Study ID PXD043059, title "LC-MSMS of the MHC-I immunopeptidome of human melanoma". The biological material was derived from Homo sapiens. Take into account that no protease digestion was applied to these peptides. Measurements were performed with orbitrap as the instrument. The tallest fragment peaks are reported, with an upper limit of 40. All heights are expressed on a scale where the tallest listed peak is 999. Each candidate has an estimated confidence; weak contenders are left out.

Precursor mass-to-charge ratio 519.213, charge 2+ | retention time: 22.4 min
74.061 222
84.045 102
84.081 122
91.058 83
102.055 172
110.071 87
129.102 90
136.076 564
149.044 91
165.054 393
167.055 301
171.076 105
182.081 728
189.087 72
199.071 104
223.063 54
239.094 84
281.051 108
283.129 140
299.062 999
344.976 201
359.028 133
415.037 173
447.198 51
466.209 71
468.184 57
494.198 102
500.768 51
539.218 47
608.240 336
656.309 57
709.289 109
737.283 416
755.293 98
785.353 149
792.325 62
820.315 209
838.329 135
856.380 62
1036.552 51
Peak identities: 182.081 is y1, 283.129 is y2, 755.293 is b7, 199.071 is b2-18, 494.198 is b5-18, 608.240 is b6-18, 737.283 is b7-18, 838.329 is b8-18, 102.055 is a1, 189.087 is a2, 468.184 is internal-SHNE, 74.061 is immonium T, 84.045 is immonium E-18, 110.071 is immonium H, 136.076 is immonium Y
Peptide call: ESASHNETY
Posterior probability: 90%
Mods: none
Formula: C42H60N12O19
Theoretical neutral mass: 1036.4098 Da
Explained intensity: 46%
Cleavages seen: 2 of 8
Organism: Homo sapiens
Neutral mass: 1036.411 Da
Stretches of unproven order: E1-E7